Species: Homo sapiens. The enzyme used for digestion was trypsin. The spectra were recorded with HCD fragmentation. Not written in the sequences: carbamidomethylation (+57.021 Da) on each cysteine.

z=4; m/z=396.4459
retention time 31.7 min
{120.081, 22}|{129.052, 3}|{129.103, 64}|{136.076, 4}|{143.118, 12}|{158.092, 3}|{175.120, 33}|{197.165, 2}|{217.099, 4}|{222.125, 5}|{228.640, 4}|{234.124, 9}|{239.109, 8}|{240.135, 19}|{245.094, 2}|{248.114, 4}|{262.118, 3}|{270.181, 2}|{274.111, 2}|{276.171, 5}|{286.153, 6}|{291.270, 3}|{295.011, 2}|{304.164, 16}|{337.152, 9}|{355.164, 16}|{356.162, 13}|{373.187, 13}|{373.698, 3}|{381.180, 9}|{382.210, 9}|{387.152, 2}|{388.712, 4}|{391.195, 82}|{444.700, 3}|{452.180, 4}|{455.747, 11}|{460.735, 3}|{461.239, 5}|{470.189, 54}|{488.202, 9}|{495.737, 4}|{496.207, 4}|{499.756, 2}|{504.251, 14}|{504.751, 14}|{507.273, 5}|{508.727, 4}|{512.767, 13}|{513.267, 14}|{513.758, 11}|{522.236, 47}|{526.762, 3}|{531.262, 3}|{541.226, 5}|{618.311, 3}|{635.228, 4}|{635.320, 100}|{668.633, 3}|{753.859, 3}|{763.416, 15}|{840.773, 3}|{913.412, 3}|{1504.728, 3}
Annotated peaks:
| m/z | ion |
|---|---|
| 120.08 | imm. F |
| 158.09 | y1-NH3 |
| 175.12 | y1 |
| 234.12 | int. NF-CO |
| 240.14 | b2-H2O |
| 262.12 | int. NF |
| 276.17 | int. FK |
| 286.15 | y2-H2O |
| 304.16 | y2 |
| 355.16 | b3-H2O |
| 373.19 | y3-H2O |
| 373.70 | y6-NH3^2 |
| 382.21 | y6^2 |
| 391.20 | y3 |
| 455.75 | y7^2 |
| 470.19 | b4-H2O |
| 488.20 | b4 |
| 504.25 | y8-NH3^2 |
| 504.75 | y8-NH3^2 iso1 |
| 512.77 | y8^2 |
| 513.27 | y8^2 iso1 |
| 522.24 | y4 |
| 541.23 | b5-H2O |
| 635.32 | y5 |
| 763.42 | y6 |
ID: EKDDANFKLMSER (high)
Backbone bonds with an ion: 9 of 12
Neutral mass: 1581.754 Da
Stretches of unproven order: E1-D4